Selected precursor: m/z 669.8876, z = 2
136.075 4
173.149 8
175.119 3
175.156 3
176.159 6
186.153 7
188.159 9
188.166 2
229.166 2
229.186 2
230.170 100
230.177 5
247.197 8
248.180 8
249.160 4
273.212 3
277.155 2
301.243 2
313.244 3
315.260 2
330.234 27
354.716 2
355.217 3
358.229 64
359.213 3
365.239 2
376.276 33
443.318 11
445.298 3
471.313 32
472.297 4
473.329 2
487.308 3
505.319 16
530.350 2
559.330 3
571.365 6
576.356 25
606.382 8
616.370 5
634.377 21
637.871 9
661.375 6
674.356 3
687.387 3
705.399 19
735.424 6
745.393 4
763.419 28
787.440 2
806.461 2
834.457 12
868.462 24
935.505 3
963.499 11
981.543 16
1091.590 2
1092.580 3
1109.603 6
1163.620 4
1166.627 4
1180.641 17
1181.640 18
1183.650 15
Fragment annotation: y1 at 376.276, y2 at 505.319, y3 at 576.356, y4 at 705.399, y5 at 868.462, y6 at 981.543, b1 at 358.229, b2 at 471.313, b3 at 634.377, b4 at 763.419, b5 at 834.457, b6 at 963.499, y2-H2O at 487.308, y3-NH3 at 559.330, y4-H2O at 687.387, b3-H2O at 616.370, a1 at 330.234, a2 at 443.318, a3 at 606.382, a4 at 735.424, a5 at 806.461, a6 at 935.505, prec-NH3 2+ at 661.375, internal-LY-CO at 249.160, internal-LY at 277.155, imm. Y at 136.075, whole tag at 230.170
Likeliest peptide: (+229.16)-QLYEAEK(+229.16)
Confidence: near certain
Molecular formula: C55[13C]8H101N11[15N]2O18; Calculated mass: 1337.7597 Da; Precursor error: +0.7 ppm; Cleavages seen: 6 of 6; Source protein: RB1-inducible coiled-coil protein 1 (Rb1cc1, D3ZHK4); Residues whose order the peaks leave open: none

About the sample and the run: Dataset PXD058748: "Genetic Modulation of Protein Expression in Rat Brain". Biological source: Rattus norvegicus. Experimental condition: material: whole brain. The digesting enzyme was trypsin. Instrument used: Orbitrap Fusion. Fragmentation used: HCD.